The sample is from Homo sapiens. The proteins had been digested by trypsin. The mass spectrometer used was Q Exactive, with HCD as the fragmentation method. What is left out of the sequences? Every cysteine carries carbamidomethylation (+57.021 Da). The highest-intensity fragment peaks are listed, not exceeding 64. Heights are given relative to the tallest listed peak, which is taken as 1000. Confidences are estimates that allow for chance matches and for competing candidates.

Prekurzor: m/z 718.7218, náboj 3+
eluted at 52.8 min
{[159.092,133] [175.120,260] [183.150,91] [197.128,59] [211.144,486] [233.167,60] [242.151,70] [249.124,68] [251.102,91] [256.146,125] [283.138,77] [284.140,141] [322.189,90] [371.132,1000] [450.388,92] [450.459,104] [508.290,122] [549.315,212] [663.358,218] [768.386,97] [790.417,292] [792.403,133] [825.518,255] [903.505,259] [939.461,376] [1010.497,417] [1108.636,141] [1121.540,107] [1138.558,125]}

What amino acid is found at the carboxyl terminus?
That is arginine (R).

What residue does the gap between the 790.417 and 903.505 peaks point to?
For a gap of 113.088, the match is leucine or isoleucine (L/I), with residue mass 113.084.

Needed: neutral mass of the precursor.
A neutral mass of 2153.144 Da follows from (m/z − 1.00728) × 3.

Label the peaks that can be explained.
175.12 -> y1; 322.19 -> y2; 549.32 -> y4; 663.36 -> y5; 792.40 -> y6; 939.46 -> y7; 1010.50 -> y8; 1138.56 -> y9; 508.29 -> b5; 790.42 -> b8; 903.51 -> b9; 1121.54 -> y9-NH3; 242.15 -> internal QL; 283.14 -> internal PGQ

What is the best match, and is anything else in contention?
LGSLHPGQLLQAFENNLFR, almost certain

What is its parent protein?
Transcription initiation factor TFIID subunit 1 (TAF1, P21675), residues 752 to 770.